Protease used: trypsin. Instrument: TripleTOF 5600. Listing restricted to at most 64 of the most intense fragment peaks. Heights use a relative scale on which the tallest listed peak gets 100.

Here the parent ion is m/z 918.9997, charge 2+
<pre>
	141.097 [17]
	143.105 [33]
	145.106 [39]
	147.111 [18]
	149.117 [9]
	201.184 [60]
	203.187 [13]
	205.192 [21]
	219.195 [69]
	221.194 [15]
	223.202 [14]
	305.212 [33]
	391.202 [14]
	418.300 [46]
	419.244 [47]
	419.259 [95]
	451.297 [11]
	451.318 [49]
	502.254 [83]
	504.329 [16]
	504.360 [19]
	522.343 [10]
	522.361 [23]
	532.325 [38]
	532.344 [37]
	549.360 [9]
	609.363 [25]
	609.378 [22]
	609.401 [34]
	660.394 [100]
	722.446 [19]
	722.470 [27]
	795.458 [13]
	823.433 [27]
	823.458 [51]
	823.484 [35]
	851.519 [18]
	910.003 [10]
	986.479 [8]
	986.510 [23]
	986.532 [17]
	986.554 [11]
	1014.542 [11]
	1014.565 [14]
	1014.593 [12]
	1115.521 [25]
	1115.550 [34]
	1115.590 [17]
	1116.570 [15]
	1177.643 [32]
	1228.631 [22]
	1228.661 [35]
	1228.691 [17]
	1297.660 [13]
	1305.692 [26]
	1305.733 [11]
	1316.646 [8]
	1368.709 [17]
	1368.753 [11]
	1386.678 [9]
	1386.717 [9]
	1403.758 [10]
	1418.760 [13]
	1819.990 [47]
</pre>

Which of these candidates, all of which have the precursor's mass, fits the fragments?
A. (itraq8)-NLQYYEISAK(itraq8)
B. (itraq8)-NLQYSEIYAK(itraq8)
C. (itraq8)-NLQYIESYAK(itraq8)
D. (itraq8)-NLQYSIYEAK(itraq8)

Answer: A
Matched b and y fragment ions: 17 for A, 11 for B, 11 for C and 11 for D.

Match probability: 99%
Marked peaks: {"intact tag": 305.212, "b1": 419.259, "y1": 451.318, "y2": 522.361, "b2": 532.344, "y3": 609.378, "b3": 660.394, "y4": 722.470, "b4": 823.458, "y5": 851.519, "p-18(2+)": 910.003, "b5": 986.532, "y6": 1014.565, "b6": 1115.550, "y7": 1177.643, "b7": 1228.661, "b8-18": 1297.660, "y8": 1305.692, "b9-18": 1368.709, "b9": 1386.717, "y9": 1418.760}